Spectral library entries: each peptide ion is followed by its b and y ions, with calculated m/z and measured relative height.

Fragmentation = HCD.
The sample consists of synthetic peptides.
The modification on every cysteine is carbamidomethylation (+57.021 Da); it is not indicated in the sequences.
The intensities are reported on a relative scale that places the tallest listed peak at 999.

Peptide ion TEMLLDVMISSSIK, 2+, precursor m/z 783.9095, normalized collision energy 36
147.113 <90> y1
231.098 <999> b2
260.197 <30> y2
347.229 <110> y3
362.138 <350> b3
434.261 <110> y4
475.222 <70> b4
521.293 <280> y5
634.377 <150> y6
703.333 <30> b6
765.417 <210> y7
864.486 <130> y8
979.513 <350> y9
1092.597 <300> y10
1205.681 <110> y11
1336.721 <80> y12

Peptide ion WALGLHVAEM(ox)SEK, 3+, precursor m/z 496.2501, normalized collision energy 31
147.113 <174> y1
258.124 <197> b2
276.155 <70> y2
339.690 <35> b6(2+)
363.187 <93> y3
428.229 <12> b4
473.719 <534> y8(2+)
510.223 <93> y4
530.261 <93> y9(2+)
558.771 <349> y10(2+)
606.298 <46> b11(2+)
615.313 <627> y11(2+)
639.265 <139> y5
650.832 <999> y12(2+)
710.303 <709> y6
809.371 <488> y7
946.430 <232> y8
1116.535 <46> y10

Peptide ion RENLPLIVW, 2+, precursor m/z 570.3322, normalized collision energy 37
205.097 <539> y1
257.143 <10> b4(2+)
286.151 <10> b2
304.166 <240> y2
305.669 <120> b5(2+)
400.194 <50> b3
513.278 <300> b4
610.331 <20> b5
723.415 <999> b6
836.499 <789> b7
935.567 <200> b8

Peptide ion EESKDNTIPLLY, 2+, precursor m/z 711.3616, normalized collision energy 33
182.081 <460> y1
259.092 <80> b2
295.165 <999> y2
346.124 <40> b3
408.249 <40> y3
459.214 <80> b8(2+)
474.219 <30> b4
505.302 <979> y4
507.741 <170> b9(2+)
564.283 <50> b10(2+)
589.246 <90> b5
703.289 <120> b6
804.337 <340> b7
917.421 <669> b8
1014.474 <100> b9
1127.558 <300> b10

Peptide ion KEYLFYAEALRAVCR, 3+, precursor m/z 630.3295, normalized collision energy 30
175.119 <50> y1
258.145 <80> b2
421.208 <70> b3
423.242 <100> y7(2+)
487.764 <20> y8(2+)
505.255 <30> y4
523.282 <70> y9(2+)
534.292 <50> b4
604.814 <260> y10(2+)
678.348 <529> y11(2+)
681.361 <30> b5
734.890 <390> y12(2+)
816.422 <999> y13(2+)
844.424 <10> b6
880.943 <849> y14(2+)

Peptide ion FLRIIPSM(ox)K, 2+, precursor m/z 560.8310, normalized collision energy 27
147.113 <200> y1
261.160 <20> b2
294.148 <120> y2
370.745 <40> b6(2+)
381.180 <60> y3
417.261 <70> b3
430.755 <10> y7(2+)
478.233 <579> y4
487.297 <20> y8(2+)
487.778 <30> b8(2+)
530.345 <80> b4
591.317 <30> y5
643.429 <999> b5
704.401 <40> y6
740.482 <40> b6
827.514 <240> b7
860.502 <30> y7
974.549 <210> b8

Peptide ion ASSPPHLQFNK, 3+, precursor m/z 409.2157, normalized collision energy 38
131.081 <999> y2(2+)
147.113 <729> y1
159.076 <509> b2
261.156 <539> y2
393.716 <559> y6(2+)
408.224 <519> y3
442.243 <350> y7(2+)
490.769 <210> y8(2+)
536.283 <500> y4
649.367 <829> y5
786.426 <539> y6
883.478 <829> y7
980.531 <100> y8

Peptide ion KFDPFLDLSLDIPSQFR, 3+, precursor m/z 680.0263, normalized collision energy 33
175.119 <60> y1
317.669 <240> y5(2+)
322.187 <50> y2
374.211 <10> y6(2+)
391.198 <60> b3
432.219 <20> b7(2+)
450.246 <30> y3
532.277 <30> b9(2+)
537.278 <120> y4
634.331 <999> y5
635.319 <370> b5
747.415 <120> y6
748.403 <110> b6
862.442 <200> y7
863.430 <220> b7
975.526 <30> y8
976.514 <100> b8
1062.558 <40> y9
1063.546 <100> b9
1176.630 <10> b10
1291.657 <170> b11
1404.741 <10> b12

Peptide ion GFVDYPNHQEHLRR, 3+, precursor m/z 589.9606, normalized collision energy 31
175.119 <100> y1
205.097 <340> b2
304.166 <50> b3
419.193 <40> b4
488.265 <40> y7(2+)
545.287 <40> y8(2+)
581.363 <30> y4
593.813 <749> y9(2+)
675.345 <999> y10(2+)
732.858 <959> y11(2+)
782.392 <599> y12(2+)

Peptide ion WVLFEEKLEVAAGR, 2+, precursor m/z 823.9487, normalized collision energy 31
175.119 <90> y1
232.140 <60> y2
286.155 <829> b2
303.178 <90> y3
374.215 <190> y4
399.239 <300> b3
422.256 <20> y8(2+)
473.283 <210> y5
486.777 <30> y9(2+)
546.307 <50> b4
551.299 <70> y10(2+)
602.326 <360> y6
624.833 <370> y11(2+)
672.864 <40> b11(2+)
675.350 <50> b5
681.375 <999> y12(2+)
715.410 <450> y7
730.909 <250> y13(2+)
804.393 <50> b6
843.505 <410> y8
932.488 <20> b7
972.547 <460> y9
1045.572 <60> b8
1101.590 <539> y10
1174.614 <40> b9
1248.658 <559> y11
1344.720 <40> b11
1361.742 <589> y12
1460.811 <40> y13